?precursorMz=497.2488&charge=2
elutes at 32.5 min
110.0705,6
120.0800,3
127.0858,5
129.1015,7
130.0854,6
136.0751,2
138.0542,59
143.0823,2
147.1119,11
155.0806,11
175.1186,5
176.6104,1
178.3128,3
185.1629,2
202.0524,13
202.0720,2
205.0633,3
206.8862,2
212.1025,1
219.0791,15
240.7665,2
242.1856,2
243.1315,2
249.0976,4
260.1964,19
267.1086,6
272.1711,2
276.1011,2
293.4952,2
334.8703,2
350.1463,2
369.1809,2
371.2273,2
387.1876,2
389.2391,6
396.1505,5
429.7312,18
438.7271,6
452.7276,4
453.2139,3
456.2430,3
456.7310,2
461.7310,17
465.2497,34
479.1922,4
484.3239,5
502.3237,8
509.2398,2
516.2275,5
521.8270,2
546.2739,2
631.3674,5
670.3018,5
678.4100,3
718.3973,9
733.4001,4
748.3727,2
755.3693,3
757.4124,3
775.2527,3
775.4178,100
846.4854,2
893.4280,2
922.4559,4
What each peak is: {"y1-H2O": 129.10, "y1-NH3": 130.09, "y1": 147.11, "b2-CH4SO": 155.08, "M[+15.9949]G internal": 205.06, "b3-CH4SO": 212.10, "b2": 219.08, "y2-H2O": 242.19, "EL internal": 243.13, "y2": 260.20, "b3": 276.10, "y3-H2O": 371.23, "GSEL internal": 387.19, "y3": 389.24, "y8-CH4SO^2": 429.73, "y8-H2O^2": 452.73, "y8-NH3^2": 453.21, "y8^2": 461.73, "p-CH4SO^2": 465.25, "y4": 502.32, "y5": 631.37, "b7-CH4SO": 670.30, "y6": 718.40, "y7-H2O": 757.41, "y7": 775.42, "y8": 922.46}
Leading candidate: AM[+15.9949]GSELELK
Confidence: very strong
Also possible: none close
PTMs: oxidation on M2
Molecular formula: C41H72N10O16S
Theoretical neutral mass: 992.4848 Da
Precursor error: -1.8 ppm
Bond coverage: 8 of 8
Precursor neutral mass: 992.483 Da
Order taken from the database: none

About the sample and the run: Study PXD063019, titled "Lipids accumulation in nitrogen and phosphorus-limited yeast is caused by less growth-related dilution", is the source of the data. Species listed for the study: Yarrowia lipolytica and Rhodotorula toruloides. Recorded for this sample: strain: IFO0880; material: cells; method: label-free data-dependent acquisition, Orbitrap Fusion Lumos. Peptides were produced with trypsin as the protease. Fragmentation: HCD.